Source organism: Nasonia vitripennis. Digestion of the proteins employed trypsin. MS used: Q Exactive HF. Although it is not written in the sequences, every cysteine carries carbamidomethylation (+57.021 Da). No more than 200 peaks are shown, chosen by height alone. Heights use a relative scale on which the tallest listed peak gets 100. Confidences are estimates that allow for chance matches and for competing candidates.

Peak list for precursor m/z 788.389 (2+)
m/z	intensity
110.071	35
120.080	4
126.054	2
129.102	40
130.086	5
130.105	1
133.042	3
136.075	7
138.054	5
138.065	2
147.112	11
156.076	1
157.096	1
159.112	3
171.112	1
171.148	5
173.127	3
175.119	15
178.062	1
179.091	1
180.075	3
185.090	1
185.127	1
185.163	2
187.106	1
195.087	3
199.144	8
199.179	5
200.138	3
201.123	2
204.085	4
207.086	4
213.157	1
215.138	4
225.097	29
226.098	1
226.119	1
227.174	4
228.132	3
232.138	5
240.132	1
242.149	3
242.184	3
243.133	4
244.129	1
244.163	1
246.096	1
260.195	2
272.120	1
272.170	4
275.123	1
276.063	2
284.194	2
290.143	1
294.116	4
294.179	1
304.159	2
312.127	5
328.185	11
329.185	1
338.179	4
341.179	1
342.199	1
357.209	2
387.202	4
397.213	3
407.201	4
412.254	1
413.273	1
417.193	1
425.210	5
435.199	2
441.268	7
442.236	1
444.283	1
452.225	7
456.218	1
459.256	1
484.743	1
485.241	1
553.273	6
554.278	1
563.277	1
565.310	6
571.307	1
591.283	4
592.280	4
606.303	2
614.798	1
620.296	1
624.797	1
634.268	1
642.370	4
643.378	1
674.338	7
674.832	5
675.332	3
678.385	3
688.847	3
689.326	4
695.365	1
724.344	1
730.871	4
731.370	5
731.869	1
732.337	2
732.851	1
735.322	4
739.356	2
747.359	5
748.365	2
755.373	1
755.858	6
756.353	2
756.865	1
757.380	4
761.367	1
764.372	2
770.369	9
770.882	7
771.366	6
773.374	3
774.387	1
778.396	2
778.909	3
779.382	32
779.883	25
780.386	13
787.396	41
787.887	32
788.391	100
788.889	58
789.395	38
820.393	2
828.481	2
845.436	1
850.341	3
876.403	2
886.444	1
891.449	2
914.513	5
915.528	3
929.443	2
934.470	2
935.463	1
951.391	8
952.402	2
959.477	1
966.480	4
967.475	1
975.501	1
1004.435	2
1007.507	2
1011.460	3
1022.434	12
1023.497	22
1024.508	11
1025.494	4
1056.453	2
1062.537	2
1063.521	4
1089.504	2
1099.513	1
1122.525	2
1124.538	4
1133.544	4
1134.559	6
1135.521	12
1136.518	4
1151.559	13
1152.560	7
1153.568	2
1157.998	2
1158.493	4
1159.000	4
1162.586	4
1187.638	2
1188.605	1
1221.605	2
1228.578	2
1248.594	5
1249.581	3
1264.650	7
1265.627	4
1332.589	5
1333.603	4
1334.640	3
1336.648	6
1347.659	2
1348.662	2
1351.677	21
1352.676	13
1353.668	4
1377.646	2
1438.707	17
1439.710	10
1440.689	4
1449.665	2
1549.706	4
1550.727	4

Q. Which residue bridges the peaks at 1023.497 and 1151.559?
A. Measured gap 128.062 versus residue mass 128.059: a match to glutamine (Q).

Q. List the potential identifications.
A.
1. HSSLQGCQIINYR (prob. 99%)

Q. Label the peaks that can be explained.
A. 110.071 is imm(H), 133.042 is imm(C(cam)), 136.075 is imm(Y), 173.127 is SL-28 internal, 175.119 is y1, 199.179 is II-28 internal, 200.138 is IN-28 internal, 201.123 is SL internal, 207.086 is b2-18, 225.097 is b2, 227.174 is II internal, 228.132 is IN internal, 242.149 is LQ internal, 294.116 is b3-18, 312.127 is b3, 338.179 is y2, 407.201 is b4-18, 425.210 is b4, 435.199 is y3-17, 452.225 is y3, 553.273 is b5, 554.278 is b5+i, 565.310 is y4, 678.385 is y5, 779.382 is precursor-18(2+), 779.883 is precursor-18(2+)+i, 780.386 is precursor-18(2+)+2i, 788.391 is precursor(2+), 788.889 is precursor(2+)+i, 789.395 is precursor(2+)+2i, 966.480 is y7, 1011.460 is b9, 1023.497 is y8, 1024.508 is y8+i, 1124.538 is b10, 1134.559 is y9-17, 1151.559 is y9, 1152.560 is y9+i, 1153.568 is y9+2i, 1264.650 is y10, 1334.640 is y11-17, 1351.677 is y11, 1352.676 is y11+i, 1353.668 is y11+2i, 1438.707 is y12, 1439.710 is y12+i

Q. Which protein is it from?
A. Clathrin heavy chain (100114717, A0A7M7LK07), residues 145 to 157.

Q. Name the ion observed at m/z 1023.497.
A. The peak at m/z 1023.497 is y8: the last 8 residues (GCQIINYR), charge 1+.

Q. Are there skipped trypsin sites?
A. No site was missed.

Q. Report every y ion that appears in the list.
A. y1, y2, y3, y4, y5, y7, y8, y9, y10, y11 and y12.